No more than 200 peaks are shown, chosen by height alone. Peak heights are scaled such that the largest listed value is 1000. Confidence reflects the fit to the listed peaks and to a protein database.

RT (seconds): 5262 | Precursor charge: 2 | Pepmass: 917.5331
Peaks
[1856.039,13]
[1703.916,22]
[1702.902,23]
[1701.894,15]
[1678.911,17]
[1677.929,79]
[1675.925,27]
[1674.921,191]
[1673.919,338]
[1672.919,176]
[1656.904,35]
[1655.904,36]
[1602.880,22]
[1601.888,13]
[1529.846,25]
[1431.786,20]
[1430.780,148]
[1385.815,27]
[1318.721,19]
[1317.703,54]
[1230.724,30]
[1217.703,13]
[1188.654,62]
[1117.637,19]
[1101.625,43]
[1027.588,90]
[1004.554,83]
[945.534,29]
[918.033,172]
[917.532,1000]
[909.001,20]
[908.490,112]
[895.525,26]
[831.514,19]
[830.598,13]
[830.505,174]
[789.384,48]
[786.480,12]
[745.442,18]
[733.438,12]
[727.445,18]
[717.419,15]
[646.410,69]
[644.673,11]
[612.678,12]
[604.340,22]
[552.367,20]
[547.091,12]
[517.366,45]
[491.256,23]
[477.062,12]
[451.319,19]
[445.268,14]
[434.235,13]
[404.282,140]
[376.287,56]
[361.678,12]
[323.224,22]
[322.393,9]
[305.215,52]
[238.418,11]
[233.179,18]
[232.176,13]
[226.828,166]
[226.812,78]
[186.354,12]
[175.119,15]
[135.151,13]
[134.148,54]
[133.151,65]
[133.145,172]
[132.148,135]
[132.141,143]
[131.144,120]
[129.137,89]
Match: [TMTpro]-VLESGVDILIGTTGR, 99%
Elemental formula: C74[13C]7H141N19[15N]2O26
Calculated mass: 1833.0532 Da
Explained intensity: 62%
Bond coverage: 11 of 14
Observed mass: 1833.052 Da
Annotation: 175.119 is y1, 434.235 is y4, 491.256 is y5, 604.340 is y6, 717.419 is y7, 830.505 is y8, 945.534 is y9, 1101.625 is y11, 1188.654 is y12, 1317.703 is y13, 1430.780 is y14, 404.282 is b1, 517.366 is b2, 646.410 is b3, 733.438 is b4, 1004.554 is b7, 1117.637 is b8, 1230.724 is b9, 376.287 is a1, 917.532 is p(2+), 305.215 is cleaved tag, 129.137 is tag reporter, 131.144 is tag reporter, 132.141 is tag reporter, 132.148 is tag reporter, 133.145 is tag reporter, 133.151 is tag reporter, 134.148 is tag reporter, 135.151 is tag reporter, 831.514 is y8 M+1, 918.033 is p(2+) M+1, 1431.786 is y14 M+1

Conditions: The proteins had been digested by trypsin. MS instrument: Orbitrap Fusion Lumos.